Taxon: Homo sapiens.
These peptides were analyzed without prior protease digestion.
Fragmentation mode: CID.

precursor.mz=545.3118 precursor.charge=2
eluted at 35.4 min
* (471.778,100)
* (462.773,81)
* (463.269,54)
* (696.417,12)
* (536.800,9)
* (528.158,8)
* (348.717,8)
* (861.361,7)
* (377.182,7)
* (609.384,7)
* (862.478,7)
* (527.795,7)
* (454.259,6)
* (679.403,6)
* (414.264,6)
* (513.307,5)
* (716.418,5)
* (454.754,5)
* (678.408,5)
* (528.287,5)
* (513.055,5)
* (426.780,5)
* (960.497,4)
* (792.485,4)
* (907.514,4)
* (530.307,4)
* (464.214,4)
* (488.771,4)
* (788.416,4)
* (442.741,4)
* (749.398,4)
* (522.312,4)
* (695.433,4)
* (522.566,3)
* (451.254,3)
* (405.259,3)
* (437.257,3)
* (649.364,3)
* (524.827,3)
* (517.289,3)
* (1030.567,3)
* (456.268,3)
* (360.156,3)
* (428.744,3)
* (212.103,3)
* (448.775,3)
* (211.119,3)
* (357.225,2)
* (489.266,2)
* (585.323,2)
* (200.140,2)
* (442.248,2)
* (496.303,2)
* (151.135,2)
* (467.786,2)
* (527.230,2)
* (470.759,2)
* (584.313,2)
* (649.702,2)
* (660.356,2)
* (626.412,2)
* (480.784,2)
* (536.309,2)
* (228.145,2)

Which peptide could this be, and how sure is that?
ARLAQRIDF (confidence 0.99)

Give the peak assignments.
{"211.119": "b2-NH3", "228.145": "b2", "348.717": "b6^2+", "405.259": "b7^2+", "454.259": "b8-NH3^2+", "462.773": "b8^2+", "522.312": "b5-H2O", "536.309": "p-H2O^2+", "536.800": "p-NH3^2+", "678.408": "b6-H2O", "679.403": "b6-NH3", "696.417": "b6", "749.398": "y6", "792.485": "b7-NH3", "862.478": "y7", "907.514": "b8-NH3"}

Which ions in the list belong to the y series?
y6 and y7.

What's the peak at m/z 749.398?
Identity of m/z 749.398: y6 - the last 6 residues (AQRIDF), charge 1+.